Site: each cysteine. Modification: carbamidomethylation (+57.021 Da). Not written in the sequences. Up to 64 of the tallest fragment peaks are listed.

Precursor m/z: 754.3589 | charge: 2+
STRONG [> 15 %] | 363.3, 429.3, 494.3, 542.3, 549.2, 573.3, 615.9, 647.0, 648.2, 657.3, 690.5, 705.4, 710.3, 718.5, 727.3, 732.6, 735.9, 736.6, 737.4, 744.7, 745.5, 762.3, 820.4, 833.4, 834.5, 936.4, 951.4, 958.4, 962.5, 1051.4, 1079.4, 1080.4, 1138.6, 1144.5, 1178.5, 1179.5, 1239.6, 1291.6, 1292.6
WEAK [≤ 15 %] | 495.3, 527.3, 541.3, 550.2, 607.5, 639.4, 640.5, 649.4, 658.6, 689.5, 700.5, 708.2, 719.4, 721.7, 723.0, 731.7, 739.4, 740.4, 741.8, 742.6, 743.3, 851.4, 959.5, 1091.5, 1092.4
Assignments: 429.3 is y4, 542.3 is y5, 657.3 is y6, 820.4 is y7, 951.4 is y8, 1080.4 is y9, 851.4 is b7, 1079.4 is b9, 833.4 is b7-H2O, 745.5 is parent-H2O(2+)
Plausible peptides:
* INEAEMYDLPNAK - 95%
Mods: none
Precursor mass error: +0.5 ppm
Bond coverage: 6 of 12
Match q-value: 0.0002
Taxon: Magallana gigas
Observed mass: 1506.703 Da
Stretches of unproven order: I1-A4, P10-K13

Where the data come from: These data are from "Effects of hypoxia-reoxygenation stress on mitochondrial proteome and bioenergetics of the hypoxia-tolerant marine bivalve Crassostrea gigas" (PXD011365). Taxonomy: Magallana gigas. Conditions of this sample: material: gill mitochondria; extract: phosphoprotein-enriched mitochondrial proteins. Protein cleavage by trypsin. Fragment masses are of low resolution, good to about 0.5 m/z.